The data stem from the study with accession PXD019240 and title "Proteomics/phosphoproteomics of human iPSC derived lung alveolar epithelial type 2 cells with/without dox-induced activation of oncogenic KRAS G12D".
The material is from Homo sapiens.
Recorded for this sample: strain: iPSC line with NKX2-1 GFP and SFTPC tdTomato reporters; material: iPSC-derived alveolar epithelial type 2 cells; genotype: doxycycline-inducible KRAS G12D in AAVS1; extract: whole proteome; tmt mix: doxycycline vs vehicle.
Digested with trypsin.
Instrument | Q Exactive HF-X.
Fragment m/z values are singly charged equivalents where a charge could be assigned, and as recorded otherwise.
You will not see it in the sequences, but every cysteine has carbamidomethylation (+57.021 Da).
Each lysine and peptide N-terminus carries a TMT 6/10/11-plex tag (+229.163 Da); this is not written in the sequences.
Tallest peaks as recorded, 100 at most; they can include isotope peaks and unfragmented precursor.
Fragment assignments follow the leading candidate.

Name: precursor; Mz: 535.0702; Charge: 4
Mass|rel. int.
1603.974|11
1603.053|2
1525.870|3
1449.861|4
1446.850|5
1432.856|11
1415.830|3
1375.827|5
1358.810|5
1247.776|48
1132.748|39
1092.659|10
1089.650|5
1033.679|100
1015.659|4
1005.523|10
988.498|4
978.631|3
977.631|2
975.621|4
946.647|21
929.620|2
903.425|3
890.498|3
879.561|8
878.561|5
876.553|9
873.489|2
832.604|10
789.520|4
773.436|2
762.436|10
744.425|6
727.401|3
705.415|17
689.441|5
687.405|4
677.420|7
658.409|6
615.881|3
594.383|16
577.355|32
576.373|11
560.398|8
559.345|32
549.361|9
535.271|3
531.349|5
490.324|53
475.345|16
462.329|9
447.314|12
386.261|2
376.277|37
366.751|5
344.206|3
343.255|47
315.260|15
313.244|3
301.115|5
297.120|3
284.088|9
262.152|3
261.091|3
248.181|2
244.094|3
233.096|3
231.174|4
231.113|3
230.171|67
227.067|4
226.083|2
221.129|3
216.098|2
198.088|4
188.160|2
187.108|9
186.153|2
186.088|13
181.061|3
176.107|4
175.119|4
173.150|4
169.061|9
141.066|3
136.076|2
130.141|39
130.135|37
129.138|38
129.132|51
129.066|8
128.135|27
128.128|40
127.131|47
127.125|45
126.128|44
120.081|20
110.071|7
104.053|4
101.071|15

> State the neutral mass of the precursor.
2136.252 Da, found by subtracting 1.00728 from the m/z and multiplying the difference by 4.

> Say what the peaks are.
[(101.071, "imm(Q)"), (120.081, "imm(F)"), (126.128, "tag reporter"), (127.125, "tag reporter"), (127.131, "tag reporter"), (128.128, "tag reporter"), (128.135, "tag reporter"), (129.132, "tag reporter"), (129.138, "tag reporter"), (130.135, "tag reporter"), (130.141, "tag reporter"), (186.088, "int(QG)"), (187.108, "int(VS)"), (198.088, "int(SQ-H2O)"), (216.098, "int(SQ)"), (230.171, "cleaved tag"), (231.174, "cleaved tag+i"), (244.094, "int(QD)"), (301.115, "int(GQD)"), (315.260, "a1"), (343.255, "b1"), (376.277, "y1"), (462.329, "a2"), (475.345, "y2"), (490.324, "b2"), (549.361, "a3"), (559.345, "b3-H2O"), (577.355, "b3"), (615.881, "y7-NH3(2+)"), (658.409, "int(VSNK)"), (677.420, "a4"), (687.405, "b4-H2O"), (705.415, "b4"), (744.425, "b5-H2O"), (762.436, "b5"), (832.604, "y3"), (890.498, "b6"), (929.620, "y4-NH3"), (946.647, "y4"), (988.498, "b7-NH3"), (1005.523, "b7"), (1015.659, "y5-H2O"), (1033.679, "y5"), (1132.748, "y6"), (1247.776, "y7"), (1358.810, "y8-NH3"), (1375.827, "y8"), (1415.830, "y9-NH3"), (1432.856, "y9")]

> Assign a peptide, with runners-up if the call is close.
LFSQGQDVSNKVK [99%]

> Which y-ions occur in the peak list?
y1, y2, y3, y4, y5, y6, y7, y8 and y9.

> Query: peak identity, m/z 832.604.
m/z 832.604 is y3: the last 3 residues (KVK), charge 1+.

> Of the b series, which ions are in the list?
b1, b2, b3, b4, b5, b6 and b7.

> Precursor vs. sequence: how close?
We calculate m/z 535.0701, so the error is +0.3 ppm.